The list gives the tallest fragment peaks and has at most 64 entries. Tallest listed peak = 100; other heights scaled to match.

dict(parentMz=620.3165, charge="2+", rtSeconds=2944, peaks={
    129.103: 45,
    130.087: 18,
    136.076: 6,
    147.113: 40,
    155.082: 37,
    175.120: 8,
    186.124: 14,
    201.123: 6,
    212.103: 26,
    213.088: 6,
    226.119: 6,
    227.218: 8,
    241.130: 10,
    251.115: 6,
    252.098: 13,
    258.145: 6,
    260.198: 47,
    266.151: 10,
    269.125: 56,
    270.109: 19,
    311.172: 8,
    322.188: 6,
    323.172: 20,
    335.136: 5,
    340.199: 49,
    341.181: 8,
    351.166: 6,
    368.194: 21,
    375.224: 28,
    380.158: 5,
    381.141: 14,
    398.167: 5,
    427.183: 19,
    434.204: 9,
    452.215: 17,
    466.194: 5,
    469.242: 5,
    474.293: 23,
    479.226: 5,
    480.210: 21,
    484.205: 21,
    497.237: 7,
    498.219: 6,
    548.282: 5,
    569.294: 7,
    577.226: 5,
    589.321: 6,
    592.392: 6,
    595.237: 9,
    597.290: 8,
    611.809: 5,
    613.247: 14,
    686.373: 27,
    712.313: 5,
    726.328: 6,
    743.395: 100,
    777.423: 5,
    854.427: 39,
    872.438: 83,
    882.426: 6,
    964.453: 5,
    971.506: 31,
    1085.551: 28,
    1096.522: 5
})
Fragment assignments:
mz,ion
147.113,y(1) +K
260.198,y(2) +I
375.224,y(3) +D
474.293,y(4) +V
589.321,y(5) +D
686.373,y(6) +P
743.395,y(7) +G
872.438,y(8) +E
971.506,y(9) +V
1085.551,y(10) +N
155.082,b(2) +GP
269.125,b(3) +N
368.194,b(4) +V
497.237,b(5) +E
129.103,y(1)-18
130.087,y(1)-17
854.427,y(8)-18
251.115,b(3)-18
252.098,b(3)-17
351.166,b(4)-17
479.226,b(5)-18
480.210,b(5)-17
241.130,a(3)
340.199,a(4)
469.242,a(5)
212.103,internal-PN
213.088,internal-PD
270.109,internal-GPD
311.172,internal-PNV
427.183,internal-PDVD
What it could be:
  GPNVEGPDVDIK	very high
Precursor error: +3.4 ppm
Share of listed intensity explained: 75%
Bond coverage: 10 of 11
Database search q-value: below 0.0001
Protein match: AHNAK nucleoprotein (ahnak, F1QZ50)
Observed mass: 1238.618 Da
Order not shown by the fragments: G1-P2

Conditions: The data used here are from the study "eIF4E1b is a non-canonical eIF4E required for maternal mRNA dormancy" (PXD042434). Biological source: Danio rerio. Proteins were subjected to digestion with trypsin. Fragmentation used: HCD.